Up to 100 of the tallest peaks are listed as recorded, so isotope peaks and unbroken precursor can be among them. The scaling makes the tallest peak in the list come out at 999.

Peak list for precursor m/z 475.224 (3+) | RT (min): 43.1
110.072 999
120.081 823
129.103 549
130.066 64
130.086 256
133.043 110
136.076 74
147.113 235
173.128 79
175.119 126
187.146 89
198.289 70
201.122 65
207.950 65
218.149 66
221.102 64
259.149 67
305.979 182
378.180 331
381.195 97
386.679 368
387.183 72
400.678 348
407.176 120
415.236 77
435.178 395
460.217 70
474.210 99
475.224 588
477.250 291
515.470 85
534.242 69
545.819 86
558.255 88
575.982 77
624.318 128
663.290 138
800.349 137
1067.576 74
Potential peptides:
1. [Gln->pyro-Glu]-QWHVEHFVC[Carbamidomethyl]AK: 0.99
Modified residues: cyclisation to pyroglutamate on the N-terminus and carbamidomethylation on C9
Formula: C66H90N18O16S
Explained intensity: 74%
Backbone bonds with an ion: 8 of 10
Labelled peaks: 110.072 imm. H, 120.081 imm. F, 475.224 p 3+, 129.103 y1-H2O, 435.178 b3, 400.678 b6 2+, 378.180 y3, 477.250 y4, 130.086 y1-NH3, 147.113 y1, 663.290 b5, 800.349 b6, 624.318 y5, 407.176 int. FVC[Carbamidomethyl], 133.043 imm. C(cam), 381.195 y6 2+, 534.242 b4, 218.149 y2, 201.122 y2-NH3

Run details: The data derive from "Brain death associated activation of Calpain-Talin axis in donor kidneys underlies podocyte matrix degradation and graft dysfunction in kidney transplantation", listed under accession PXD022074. Source species: Homo sapiens. Protease used: trypsin. The mass spectrometer used for acquisition was Q Exactive HF.